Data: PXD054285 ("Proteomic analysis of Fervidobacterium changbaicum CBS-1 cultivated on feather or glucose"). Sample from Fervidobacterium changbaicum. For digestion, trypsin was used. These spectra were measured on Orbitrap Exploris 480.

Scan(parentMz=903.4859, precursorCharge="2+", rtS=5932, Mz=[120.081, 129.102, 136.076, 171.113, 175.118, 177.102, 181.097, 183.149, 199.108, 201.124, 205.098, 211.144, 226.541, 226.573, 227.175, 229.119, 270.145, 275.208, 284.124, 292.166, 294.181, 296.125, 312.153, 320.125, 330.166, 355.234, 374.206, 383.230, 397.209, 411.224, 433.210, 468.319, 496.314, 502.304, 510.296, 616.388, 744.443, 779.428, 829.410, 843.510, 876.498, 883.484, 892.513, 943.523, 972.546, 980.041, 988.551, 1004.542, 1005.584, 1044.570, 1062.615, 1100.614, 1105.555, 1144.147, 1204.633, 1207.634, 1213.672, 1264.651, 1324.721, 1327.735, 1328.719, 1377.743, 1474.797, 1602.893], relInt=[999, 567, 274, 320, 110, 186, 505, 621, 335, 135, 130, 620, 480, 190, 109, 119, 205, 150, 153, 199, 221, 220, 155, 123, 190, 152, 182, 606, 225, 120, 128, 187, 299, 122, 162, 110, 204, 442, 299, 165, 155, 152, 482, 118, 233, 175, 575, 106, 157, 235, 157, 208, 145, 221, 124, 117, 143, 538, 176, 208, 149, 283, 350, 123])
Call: LDTVIGYTEILLNGER (highly likely, 90%)
Error: +0.1 ppm | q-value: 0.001 | Observed mass: 1804.957 Da | Stretches of unproven order: L1-D2, E9-E15
Assignments:
- 136.076: immonium Y
- 175.118: y1
- 201.124: a2
- 229.119: b2
- 312.153: b3-H2O
- 330.166: b3
- 411.224: b4-H2O
- 943.523: y8
- 1044.570: y9
- 1207.634: y10
- 1264.651: y11
- 1377.743: y12